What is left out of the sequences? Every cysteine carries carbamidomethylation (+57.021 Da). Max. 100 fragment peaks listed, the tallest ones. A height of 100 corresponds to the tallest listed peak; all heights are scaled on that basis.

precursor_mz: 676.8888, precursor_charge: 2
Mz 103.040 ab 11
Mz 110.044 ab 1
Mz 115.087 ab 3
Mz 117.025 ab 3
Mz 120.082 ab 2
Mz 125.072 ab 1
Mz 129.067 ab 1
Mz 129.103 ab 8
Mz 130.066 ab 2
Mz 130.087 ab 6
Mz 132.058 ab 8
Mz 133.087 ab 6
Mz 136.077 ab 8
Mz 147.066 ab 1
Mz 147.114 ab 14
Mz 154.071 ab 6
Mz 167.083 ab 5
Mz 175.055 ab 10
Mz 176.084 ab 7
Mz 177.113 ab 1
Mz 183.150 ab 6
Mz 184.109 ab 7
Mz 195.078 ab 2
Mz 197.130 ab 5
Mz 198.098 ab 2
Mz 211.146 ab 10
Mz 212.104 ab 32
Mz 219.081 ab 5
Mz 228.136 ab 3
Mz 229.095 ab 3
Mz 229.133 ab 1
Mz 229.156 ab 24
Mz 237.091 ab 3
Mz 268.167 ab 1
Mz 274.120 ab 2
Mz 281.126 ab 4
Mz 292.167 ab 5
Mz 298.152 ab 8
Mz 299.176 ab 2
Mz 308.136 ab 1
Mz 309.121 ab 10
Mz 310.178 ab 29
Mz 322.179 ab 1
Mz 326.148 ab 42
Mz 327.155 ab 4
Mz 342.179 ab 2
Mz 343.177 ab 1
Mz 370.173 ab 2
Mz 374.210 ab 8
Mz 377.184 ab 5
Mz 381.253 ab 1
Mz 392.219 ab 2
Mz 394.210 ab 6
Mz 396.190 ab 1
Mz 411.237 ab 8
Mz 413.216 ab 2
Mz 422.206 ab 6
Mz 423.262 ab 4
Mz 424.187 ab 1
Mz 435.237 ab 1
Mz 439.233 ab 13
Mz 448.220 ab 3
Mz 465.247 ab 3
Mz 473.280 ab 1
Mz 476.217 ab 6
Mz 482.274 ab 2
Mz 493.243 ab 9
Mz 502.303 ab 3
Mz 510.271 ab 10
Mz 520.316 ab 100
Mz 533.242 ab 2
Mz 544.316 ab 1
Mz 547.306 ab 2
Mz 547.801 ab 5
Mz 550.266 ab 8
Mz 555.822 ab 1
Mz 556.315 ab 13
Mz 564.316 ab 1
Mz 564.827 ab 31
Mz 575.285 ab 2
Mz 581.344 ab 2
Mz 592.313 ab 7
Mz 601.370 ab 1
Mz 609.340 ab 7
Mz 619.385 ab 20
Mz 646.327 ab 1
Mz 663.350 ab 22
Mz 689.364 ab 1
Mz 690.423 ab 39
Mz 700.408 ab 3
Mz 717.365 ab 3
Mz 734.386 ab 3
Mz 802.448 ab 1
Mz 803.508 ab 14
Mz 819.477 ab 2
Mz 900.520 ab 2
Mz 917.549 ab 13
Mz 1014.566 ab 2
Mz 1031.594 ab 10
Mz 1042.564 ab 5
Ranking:
1) [-17.0265]-QIPNNLAVPLYK, 0.99
Mods: cyclisation to pyroglutamate on the N-terminus; Chemical formula: C64H101N15O17; Calculated mass: 1351.7500 Da; Explained intensity: 70%; Backbone bonds with an ion: 10 of 11; Protein match: Carbamoyl-phosphate synthase [ammonia], mitochondrial (CPS1, P31327); Protein positions: 1059-1070; Observed mass: 1351.763 Da; Residues whose order the peaks leave open: Q1-I2
Explained peaks: 147.11 -> y1; 310.18 -> y2; 423.26 -> y3; 520.32 -> y4; 619.39 -> y5; 690.42 -> y6; 803.51 -> y7; 917.55 -> y8; 1031.59 -> y9; 564.83 -> y10++; 322.18 -> b3; 550.27 -> b5; 663.35 -> b6; 734.39 -> b7; 129.10 -> y1-H2O; 130.09 -> y1-NH3; 292.17 -> y2-H2O; 502.30 -> y4-H2O; 900.52 -> y8-NH3; 1014.57 -> y9-NH3; 556.32 -> y10-NH3++; 533.24 -> b5-NH3; 646.33 -> b6-NH3; 717.37 -> b7-NH3; 197.13 -> a2; 183.15 -> int(IP-CO); 184.11 -> int(PN-CO); 211.15 -> int(IP); 212.10 -> int(PN); 228.14 -> int(NL); 229.10 -> int(NN); 268.17 -> int(AVP); 299.18 -> int(NLA); 326.15 -> int(PNN); 342.18 -> int(NNL); 374.21 -> int(PLY); 381.25 -> int(LAVP); 413.22 -> int(NNLA); 439.23 -> int(IPNN); 473.28 -> int(VPLY); 510.27 -> int(PNNLA); 609.34 -> int(PNNLAV); 136.08 -> imm. Y

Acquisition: The sample under study is from Homo sapiens. Conditions of this sample: method: Q Exactive, LC-MS/MS. Fragmentation was done with HCD.